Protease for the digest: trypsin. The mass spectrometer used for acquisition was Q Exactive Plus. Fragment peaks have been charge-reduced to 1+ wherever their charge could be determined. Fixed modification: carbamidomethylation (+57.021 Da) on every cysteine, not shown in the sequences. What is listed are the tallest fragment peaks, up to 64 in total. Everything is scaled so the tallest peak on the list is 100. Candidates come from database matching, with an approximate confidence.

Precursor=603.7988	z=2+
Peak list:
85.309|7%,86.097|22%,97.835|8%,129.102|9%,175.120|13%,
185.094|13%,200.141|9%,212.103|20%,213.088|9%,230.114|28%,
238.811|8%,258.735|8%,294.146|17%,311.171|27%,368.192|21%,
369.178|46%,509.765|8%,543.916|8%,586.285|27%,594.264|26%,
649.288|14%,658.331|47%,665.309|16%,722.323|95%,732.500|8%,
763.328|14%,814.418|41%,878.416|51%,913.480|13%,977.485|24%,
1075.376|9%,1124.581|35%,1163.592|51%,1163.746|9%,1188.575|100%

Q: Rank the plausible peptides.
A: QTVGVGAGQM[+15.9949]SR, probability 99%

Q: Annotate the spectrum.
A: y1 at 175.120, y5 at 594.264, y6 at 665.309, y7 at 722.323, y9 at 878.416, y10 at 977.485, b2 at 230.114, y7-CH4SO at 658.331, y9-CH4SO at 814.418, y10-CH4SO at 913.480, b2-H2O at 212.103, b2-NH3 at 213.088, b3-H2O at 311.171, b4-H2O at 368.192, b4-NH3 at 369.178